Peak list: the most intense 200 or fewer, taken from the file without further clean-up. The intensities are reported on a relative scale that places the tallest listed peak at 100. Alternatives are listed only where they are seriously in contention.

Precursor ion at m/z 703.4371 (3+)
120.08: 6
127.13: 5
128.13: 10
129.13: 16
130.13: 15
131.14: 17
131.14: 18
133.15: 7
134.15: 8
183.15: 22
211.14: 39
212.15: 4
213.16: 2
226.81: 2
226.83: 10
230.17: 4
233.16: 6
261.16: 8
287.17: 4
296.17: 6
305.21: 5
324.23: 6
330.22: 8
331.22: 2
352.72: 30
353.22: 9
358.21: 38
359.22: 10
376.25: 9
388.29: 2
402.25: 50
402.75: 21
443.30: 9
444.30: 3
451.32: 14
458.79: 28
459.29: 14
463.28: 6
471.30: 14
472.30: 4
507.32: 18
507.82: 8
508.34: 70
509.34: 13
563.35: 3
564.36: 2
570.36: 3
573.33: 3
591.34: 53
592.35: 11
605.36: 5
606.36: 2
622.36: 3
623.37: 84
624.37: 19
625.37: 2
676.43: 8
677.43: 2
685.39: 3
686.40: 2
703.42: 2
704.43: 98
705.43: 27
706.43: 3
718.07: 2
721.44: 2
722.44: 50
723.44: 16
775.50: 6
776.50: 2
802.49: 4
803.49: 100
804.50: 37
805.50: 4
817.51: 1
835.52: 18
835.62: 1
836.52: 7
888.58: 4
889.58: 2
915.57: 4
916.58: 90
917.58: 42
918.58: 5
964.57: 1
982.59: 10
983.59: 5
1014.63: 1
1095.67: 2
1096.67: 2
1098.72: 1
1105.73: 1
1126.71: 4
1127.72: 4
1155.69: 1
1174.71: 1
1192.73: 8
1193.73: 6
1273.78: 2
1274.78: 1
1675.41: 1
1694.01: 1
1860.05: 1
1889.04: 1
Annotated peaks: 451.32 y1; 508.34 y2; 623.37 y3; 722.44 y4; 835.52 y5; 982.59 y6; 1095.67 y7; 1192.73 y8; 376.25 b1; 463.28 b2; 591.34 b3; 803.49 b5; 916.58 b6; 1126.71 b8; 1273.78 b9; 605.36 y3-H2O; 704.43 y4-H2O; 352.72 y4-H2O++; 817.51 y5-H2O; 964.57 y6-H2O; 1174.71 y8-H2O; 573.33 b3-H2O; 563.35 a3; 775.50 a5; 888.58 a6; 1098.72 a8; 183.15 int. LP-CO; 211.14 int. LP; 213.16 int. LV; 233.16 int. LF-CO; 261.16 int. LF; 324.23 int. LPL; 358.21 int. PLF; 471.30 int. LPLF; 570.36 int. PLFLV; 685.39 int. PLFLVD; 120.08 imm(F); 305.21 tag ion; 127.13 tag reporter; 128.13 tag reporter; 129.13 tag reporter; 130.13 tag reporter; 131.14 tag reporter; 131.14 tag reporter; 133.15 tag reporter; 134.15 tag reporter; 212.15 int. LP 13C; 353.22 y4-H2O++ 13C; 359.22 int. PLF 13C; 472.30 int. LPLF 13C; 509.34 y2 13C; 592.35 b3 13C; 606.36 y3-H2O 13C; 624.37 y3 13C; 625.37 y3 13C2; 686.40 int. PLFLVD 13C; 705.43 y4-H2O 13C; 706.43 y4-H2O 13C2; 723.44 y4 13C; 776.50 a5 13C; 804.50 b5 13C; 805.50 b5 13C2; 836.52 y5 13C; 889.58 a6 13C; 917.58 b6 13C; 918.58 b6 13C2; 983.59 y6 13C; 1096.67 y7 13C; 1127.72 b8 13C; 1193.73 y8 13C; 1274.78 b9 13C
Interpretation: (tmtpro)-ASQLVLPLFLVDGK(tmtpro)
Conf.: 99%
Alternative assignments: none found
Backbone bonds with an ion: 12 of 13; From protein: Delta-aminolevulinic acid dehydratase (hemB, Q6MHU2); Species: Bdellovibrio bacteriovorus

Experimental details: Derived from Bdellovibrio bacteriovorus HD100. Digestion was done with trypsin. Instrument for these spectra: Orbitrap Fusion Lumos.